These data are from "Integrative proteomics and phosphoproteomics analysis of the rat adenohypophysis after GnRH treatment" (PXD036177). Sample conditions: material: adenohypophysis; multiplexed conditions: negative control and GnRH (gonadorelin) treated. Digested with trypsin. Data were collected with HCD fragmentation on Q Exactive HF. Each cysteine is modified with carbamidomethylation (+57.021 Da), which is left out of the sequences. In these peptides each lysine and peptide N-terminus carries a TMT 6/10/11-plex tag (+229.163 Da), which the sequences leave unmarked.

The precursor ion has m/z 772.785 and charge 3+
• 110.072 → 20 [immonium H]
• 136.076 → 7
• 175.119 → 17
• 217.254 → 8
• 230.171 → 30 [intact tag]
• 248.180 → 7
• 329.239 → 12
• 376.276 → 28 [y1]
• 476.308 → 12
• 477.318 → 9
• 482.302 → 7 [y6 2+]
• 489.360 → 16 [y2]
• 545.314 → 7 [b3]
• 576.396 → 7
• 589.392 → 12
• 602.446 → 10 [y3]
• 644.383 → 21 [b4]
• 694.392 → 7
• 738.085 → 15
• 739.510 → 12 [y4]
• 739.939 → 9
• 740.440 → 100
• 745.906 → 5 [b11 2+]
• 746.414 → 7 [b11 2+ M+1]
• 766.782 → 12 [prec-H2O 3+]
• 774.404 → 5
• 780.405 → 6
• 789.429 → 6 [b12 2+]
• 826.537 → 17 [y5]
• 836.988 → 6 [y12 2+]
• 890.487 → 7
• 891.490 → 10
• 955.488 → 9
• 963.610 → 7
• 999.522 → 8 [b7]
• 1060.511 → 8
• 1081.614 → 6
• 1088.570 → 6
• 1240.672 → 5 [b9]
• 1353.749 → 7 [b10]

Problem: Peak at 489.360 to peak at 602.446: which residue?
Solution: That is a gap of 113.086, so it matches leucine or isoleucine (L/I) (residue mass 113.084).

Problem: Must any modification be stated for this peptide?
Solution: No, none.

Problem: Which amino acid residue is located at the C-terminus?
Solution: Lysine, i.e. K.

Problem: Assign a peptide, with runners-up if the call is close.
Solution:
1. SVEVPEELQLHSHLLK	99%

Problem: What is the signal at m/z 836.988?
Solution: m/z 836.988 is y12 2+: the last 12 residues (PEELQLHSHLLK), charge 2+.

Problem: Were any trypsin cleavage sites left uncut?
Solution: Count: 0.

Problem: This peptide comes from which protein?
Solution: 2-oxoadipate dehydrogenase complex component E1 (Dhtkd1, Q4KLP0), residues 538 to 553.